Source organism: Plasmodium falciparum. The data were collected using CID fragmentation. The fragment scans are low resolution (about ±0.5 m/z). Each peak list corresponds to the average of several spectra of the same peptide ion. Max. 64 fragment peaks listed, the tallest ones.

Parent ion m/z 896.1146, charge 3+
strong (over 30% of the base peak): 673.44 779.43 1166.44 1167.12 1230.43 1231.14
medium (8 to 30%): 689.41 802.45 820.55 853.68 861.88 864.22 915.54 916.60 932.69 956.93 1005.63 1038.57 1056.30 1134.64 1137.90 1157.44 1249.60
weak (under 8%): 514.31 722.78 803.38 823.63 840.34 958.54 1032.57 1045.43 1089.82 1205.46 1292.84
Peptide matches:
  NLQGTFYEIATNASDKIFPGLAC[Carbamidomethyl]R: 90%
Chemical formula: C119H184N32O37S; Monoisotopic mass: 2685.3221 Da; Residues the ladder does not order: N1-L2, F6-I17, G20-R24
Assigned peaks: 514.31 b5, 673.44 y6, 820.55 y7, 915.54 y8-H2O, 916.60 y8-H2O isotope, 1038.57 a9, 1056.30 b19++, 1137.90 y20++, 1157.44 y21-H2O++, 1166.44 y21++, 1230.43 y22++